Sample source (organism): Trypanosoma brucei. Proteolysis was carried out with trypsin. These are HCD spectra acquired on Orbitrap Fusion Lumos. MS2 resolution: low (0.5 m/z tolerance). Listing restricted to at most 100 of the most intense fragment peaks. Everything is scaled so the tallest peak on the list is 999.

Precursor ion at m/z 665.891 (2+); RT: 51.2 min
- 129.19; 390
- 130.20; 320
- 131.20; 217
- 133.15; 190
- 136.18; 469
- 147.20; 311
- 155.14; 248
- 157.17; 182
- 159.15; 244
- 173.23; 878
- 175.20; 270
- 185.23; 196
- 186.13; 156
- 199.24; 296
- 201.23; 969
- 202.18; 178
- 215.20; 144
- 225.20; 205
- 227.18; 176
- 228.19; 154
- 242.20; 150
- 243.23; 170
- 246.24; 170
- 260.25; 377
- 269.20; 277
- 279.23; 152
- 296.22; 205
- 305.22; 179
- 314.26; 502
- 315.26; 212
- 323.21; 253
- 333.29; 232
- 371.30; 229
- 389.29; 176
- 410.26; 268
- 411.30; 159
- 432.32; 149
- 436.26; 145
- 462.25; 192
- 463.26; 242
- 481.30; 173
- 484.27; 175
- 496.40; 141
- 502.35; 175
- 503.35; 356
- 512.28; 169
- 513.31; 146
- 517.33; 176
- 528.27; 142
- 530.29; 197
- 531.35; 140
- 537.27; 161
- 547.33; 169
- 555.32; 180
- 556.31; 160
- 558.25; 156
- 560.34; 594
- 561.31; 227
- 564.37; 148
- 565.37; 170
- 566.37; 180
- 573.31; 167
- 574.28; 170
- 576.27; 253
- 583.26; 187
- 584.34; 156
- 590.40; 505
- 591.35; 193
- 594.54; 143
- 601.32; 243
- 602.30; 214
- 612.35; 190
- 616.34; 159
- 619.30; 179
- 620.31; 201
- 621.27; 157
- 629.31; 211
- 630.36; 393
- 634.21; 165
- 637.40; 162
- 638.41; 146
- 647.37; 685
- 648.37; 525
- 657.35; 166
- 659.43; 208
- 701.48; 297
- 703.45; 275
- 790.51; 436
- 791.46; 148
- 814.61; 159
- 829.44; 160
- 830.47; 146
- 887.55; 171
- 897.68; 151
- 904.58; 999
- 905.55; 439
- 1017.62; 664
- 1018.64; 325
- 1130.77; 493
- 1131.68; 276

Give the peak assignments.
904.58 = y9+, 201.23 = b2+, 173.23 = a2+, 1017.62 = y10+, 590.40 = y6+, 314.26 = b3+, 1130.77 = y11+, 905.55 = y9+ iso1, 790.51 = y8+, 503.35 = y5+, 1018.64 = y10+ iso1, 1131.68 = y11+ iso1, 703.45 = y7+, 175.20 = y1+, 333.29 = y3+, 296.22 = b3-H2O+, 591.35 = y6+ iso1, 157.17 = y1-H2O+, 887.55 = y9-NH3+, 573.31 = y6-NH3+, 432.32 = y4+, 791.46 = y8+ iso1

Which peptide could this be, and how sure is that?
{"TVLLNSLSAVGTR": 0.99}

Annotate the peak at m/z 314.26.
m/z 314.26 corresponds to b3+, i.e. the first 3 residues (TVL), charge 1+.

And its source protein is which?
Uncharacterized protein (Tb08.28F14.260, Q57W84), residues 645 to 657.